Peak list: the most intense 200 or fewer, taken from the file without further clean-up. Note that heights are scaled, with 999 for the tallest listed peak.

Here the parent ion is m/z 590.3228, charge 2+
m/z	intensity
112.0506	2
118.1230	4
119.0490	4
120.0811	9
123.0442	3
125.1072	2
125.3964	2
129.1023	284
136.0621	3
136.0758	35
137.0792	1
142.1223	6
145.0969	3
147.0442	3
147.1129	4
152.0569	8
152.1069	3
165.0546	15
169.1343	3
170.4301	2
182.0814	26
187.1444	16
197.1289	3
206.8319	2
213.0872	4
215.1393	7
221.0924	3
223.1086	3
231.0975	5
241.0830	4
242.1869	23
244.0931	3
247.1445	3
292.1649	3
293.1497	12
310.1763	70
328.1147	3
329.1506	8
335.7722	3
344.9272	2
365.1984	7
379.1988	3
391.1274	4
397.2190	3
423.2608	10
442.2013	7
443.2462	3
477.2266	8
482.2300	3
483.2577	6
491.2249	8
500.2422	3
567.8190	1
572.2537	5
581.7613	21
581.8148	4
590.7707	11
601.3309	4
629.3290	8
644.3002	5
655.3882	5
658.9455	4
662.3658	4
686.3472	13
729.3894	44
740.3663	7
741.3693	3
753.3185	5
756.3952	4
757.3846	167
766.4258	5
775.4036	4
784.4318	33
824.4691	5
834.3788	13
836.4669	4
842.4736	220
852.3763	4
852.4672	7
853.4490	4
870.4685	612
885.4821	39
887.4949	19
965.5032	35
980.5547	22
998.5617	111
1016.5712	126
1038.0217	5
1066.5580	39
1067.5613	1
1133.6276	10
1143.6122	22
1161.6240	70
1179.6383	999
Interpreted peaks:
prec	1179.6383
b8	870.4685
a8	842.4736
b7	757.3846
b9	998.5617
y2	310.1763
a7	729.3894
y9	1066.5580
Y immonium	136.0758
y8	965.5032
y1	182.0814
b9-H2O	980.5547
a2	187.1444
b6	686.3472
y2-NH3	293.1497
y3	423.2608
b5	629.3290
b2	215.1393
y8++	483.2577
y7	836.4669
a5	601.3309
b8-NH3	853.4490
prec-NH3++	581.8148
b2-H2O	197.1289
y2-H2O	292.1649
b7++	379.1988
y9 iso1	1067.5613
Y immonium iso1	137.0792
Call: LTEREGALKY
ID confidence: 99%
Modified residues: none; Formula: C52H86N14O17; Theoretical neutral mass: 1178.6295 Da; Mass error: +1.3 ppm; Taxon: Homo sapiens; Neutral mass: 1178.631 Da; Residues whose order the peaks leave open: R4-E5

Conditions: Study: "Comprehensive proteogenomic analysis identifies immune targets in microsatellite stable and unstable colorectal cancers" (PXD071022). Organism: Homo sapiens. HLA class I immunopeptidomics of primary colorectal tumours was combined with matched RNA-seq. The aim was to find tumour-associated and aberrantly expressed tumour-specific antigens, and to test whether microsatellite-stable tumours are antigen poor compared with microsatellite-unstable ones. Each tumour gave one immunoprecipitation, injected twice. Recorded for this sample: material: primary tumor tissue (rectum); clinical group: rectum adenocarcinoma; extract: HLA class I peptides (W6/32 immunoprecipitation). Enzyme field: none; sample not digested. Instrument = Orbitrap Ascend.